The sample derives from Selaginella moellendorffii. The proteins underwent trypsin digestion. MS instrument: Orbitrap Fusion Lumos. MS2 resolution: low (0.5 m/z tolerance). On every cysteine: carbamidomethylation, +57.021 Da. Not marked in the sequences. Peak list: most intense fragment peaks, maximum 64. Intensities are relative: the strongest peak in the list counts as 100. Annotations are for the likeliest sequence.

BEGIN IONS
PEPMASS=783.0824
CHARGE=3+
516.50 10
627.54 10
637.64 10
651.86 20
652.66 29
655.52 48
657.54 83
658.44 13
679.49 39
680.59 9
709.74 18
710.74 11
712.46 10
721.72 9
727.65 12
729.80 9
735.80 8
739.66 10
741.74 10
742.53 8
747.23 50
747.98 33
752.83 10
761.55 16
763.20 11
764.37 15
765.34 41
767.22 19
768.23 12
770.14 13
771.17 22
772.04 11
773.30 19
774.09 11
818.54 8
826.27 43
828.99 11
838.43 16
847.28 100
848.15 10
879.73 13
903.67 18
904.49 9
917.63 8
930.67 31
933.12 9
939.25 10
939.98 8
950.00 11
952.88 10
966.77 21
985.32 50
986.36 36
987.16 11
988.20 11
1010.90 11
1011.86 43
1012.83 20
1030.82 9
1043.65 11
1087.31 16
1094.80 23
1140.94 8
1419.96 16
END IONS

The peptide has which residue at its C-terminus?
Arginine, R.

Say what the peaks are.
516.50: y(4)
679.49: y(5) +Y
879.73: y(7) +TV
966.77: y(8) +S
1094.80: y(9) +Q
709.74: y(12)++ +PLL
818.54: y(14)++ +AM(ox)
847.28: y(15)++ +G
903.67: y(16)++ +L
939.25: y(17)++ +A
655.52: b(8)
712.46: b(9) +G
930.67: b(11) +AM(ox)
1030.82: b(21)++
1087.31: b(22)++ +L
826.27: b(18)-H2O++
627.54: b(14)++ or a(8)
680.59: y(5) iso1

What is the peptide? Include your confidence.
GGVDAAALGAM(ox)PLLQSTVYEVLR
Conf.: very high

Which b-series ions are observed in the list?
b8, b9, b11, b21 and b22.

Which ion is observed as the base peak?
The ion observed at m/z 847.28 is y(15)++. It represents the last 15 residues (GAMPLLQSTVYEVLR), charge 2+.